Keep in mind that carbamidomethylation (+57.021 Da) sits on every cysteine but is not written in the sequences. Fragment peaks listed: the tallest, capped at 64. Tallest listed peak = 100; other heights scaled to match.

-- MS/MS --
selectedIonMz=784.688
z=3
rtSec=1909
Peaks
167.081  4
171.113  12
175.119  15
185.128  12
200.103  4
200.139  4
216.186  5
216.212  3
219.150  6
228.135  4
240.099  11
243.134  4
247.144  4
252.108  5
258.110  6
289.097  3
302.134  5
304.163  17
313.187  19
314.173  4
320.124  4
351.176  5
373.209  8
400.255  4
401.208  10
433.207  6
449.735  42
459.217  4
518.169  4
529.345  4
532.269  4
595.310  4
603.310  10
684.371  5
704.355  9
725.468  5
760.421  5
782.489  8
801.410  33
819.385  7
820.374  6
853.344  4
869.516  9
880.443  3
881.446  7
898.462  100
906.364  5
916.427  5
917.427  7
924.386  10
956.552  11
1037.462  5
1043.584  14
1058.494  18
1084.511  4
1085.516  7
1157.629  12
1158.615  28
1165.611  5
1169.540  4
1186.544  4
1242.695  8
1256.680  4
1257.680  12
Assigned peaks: [(175.119, "y1 +R"), (304.163, "y2 +E"), (433.207, "y3 +E"), (532.269, "y4 +V"), (603.310, "y5 +A"), (704.355, "y6 +T"), (801.410, "y7 +P"), (401.208, "y7^2"), (898.462, "y8 +P"), (449.735, "y8^2"), (1058.494, "y9 +C"), (1186.544, "y10 +Q"), (171.113, "b2 +AV"), (853.344, "b7"), (924.386, "b8 +A"), (1037.462, "b9 +L"), (880.443, "y8-18"), (881.446, "y8-17"), (906.364, "b8-18"), (185.128, "int. AL"), (240.099, "int. EQ-18"), (243.134, "int. LE"), (258.110, "int. EQ"), (289.097, "int. QC"), (302.134, "int. TEA"), (314.173, "int. EAL"), (595.310, "int. PPTAVE")]
Sequences that fit:
* AVECYTEALEQCPPTAVEER [99%]
Modified residues: only the fixed ones
Matched intensity: 59%
Bond coverage: 14 of 19
Protein match: Mitochondrial import receptor subunit tom70 (EmuJ_001104500, A0A068YET1)
Location: 77-96
Species: Echinococcus multilocularis
Order not fixed by the main ion series: A1-V2, E3-E7

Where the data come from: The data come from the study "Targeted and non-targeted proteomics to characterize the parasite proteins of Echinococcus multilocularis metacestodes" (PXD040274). Species of origin: Echinococcus multilocularis. Experimental condition: material: metacestode vesicle tissue; method: nanoLC C18, Q Exactive, data-dependent label-free. Proteolysis: trypsin. The fragmentation method was HCD.